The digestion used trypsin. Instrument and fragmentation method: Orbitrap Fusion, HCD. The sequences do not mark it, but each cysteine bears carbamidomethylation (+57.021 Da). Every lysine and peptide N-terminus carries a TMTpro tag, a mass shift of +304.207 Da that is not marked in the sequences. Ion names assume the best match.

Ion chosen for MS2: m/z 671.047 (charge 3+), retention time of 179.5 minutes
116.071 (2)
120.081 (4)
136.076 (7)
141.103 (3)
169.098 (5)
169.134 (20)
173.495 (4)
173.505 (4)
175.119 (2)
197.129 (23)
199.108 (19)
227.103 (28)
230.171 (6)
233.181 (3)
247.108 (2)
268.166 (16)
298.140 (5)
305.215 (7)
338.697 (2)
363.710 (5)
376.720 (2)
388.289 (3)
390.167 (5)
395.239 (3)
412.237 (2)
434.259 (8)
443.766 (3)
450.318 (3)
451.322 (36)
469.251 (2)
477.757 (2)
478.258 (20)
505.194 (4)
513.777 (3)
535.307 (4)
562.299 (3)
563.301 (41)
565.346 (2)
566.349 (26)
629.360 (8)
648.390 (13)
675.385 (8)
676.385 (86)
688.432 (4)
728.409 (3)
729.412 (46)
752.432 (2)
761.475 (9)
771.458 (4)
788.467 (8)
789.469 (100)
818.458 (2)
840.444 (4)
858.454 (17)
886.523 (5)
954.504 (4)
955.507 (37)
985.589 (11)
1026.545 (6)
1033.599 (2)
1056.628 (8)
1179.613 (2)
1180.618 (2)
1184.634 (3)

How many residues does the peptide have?
Length: 12 residues.

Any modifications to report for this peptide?
No, there is none to report.

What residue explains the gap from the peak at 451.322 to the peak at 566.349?
The observed gap, 115.027, agrees with the residue mass of aspartate (D), 115.027.

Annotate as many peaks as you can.
y(1) +K: 451.322
y(2) +D: 566.349
y(3) +Y: 729.412
y(4) +E: 858.454
y(5) +P: 955.507
y(5)^2: 478.258
y(6) +A: 1026.545
y(6)^2: 513.777
b(1) +E: 434.259
b(2) +E: 563.301
b(3) +I: 676.385
b(4) +I: 789.469
b(5) +P: 886.523
b(6) +V: 985.589
b(7) +A: 1056.628
y(4)-H2O: 840.444
y(5)-H2O^2: 469.251
b(4)-H2O: 771.458
a(2): 535.307
a(3): 648.390
a(4): 761.475
internal AP-CO: 141.103
internal AP: 169.098
internal PV-CO: 169.134
internal PV: 197.129
internal PE-CO: 199.108
internal PE: 227.103
internal PVA: 268.166
internal APE: 298.140
internal PEY: 390.167
internal PEYD: 505.194
imm. Y: 136.076
intact tag: 305.215

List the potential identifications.
EEIIPVAPEYDK
Probability correct: 99%
Could also be: n/a

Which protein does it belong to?
Medium-chain specific acyl-CoA dehydrogenase, mitochondrial (Acadm, P45952), residues 58 to 69.